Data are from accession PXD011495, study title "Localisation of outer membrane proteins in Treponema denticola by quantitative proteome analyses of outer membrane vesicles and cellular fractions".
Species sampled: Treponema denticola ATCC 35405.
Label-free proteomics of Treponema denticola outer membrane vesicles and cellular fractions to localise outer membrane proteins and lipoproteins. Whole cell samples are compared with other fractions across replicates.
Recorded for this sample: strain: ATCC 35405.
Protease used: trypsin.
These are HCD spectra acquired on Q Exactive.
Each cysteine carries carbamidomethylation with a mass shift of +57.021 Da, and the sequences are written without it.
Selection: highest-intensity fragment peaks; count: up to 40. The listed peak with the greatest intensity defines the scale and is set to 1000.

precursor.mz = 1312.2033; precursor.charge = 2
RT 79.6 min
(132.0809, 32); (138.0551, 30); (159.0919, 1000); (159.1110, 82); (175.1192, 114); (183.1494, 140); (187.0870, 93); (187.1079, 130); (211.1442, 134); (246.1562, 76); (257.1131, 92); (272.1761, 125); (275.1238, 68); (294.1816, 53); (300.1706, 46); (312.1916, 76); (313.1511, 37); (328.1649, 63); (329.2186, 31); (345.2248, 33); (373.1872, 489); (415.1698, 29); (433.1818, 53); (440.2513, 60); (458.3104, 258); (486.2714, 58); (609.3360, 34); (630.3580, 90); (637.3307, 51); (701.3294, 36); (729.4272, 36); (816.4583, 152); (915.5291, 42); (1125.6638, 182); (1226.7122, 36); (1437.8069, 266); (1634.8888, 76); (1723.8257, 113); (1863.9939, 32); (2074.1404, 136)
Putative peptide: SVWIPITQGGM(ox)PNTPLVSVGDLVAR [almost certain, 99%]
Modifications: oxidation on M11
Calculated mass: 2622.3840 Da
Precursor mass error: +3.1 ppm
Bond coverage: 14 of 24
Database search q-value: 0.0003
Taxon: Treponema denticola
Fragment ions: y1 at 175.1192; y2 at 246.1562; y3 at 345.2248; y4 at 458.3104; y6 at 630.3580; y7 at 729.4272; y8 at 816.4583; y9 at 915.5291; y11 at 1125.6638; y12 at 1226.7122; y14 at 1437.8069; b2 at 187.1079; b3 at 373.1872; b4 at 486.2714; y17-CH4SO at 1634.8888; y19-CH4SO at 1863.9939; y21-CH4SO at 2074.1404; a2 at 159.1110; internal-IP-CO at 183.1494; internal-IP at 211.1442; internal-WI-CO at 272.1761; internal-PIT-H2O at 294.1816; internal-WI at 300.1706; internal-PIT at 312.1916; internal-PNT at 313.1511; internal-PITQ at 440.2513; Imm-W at 159.0919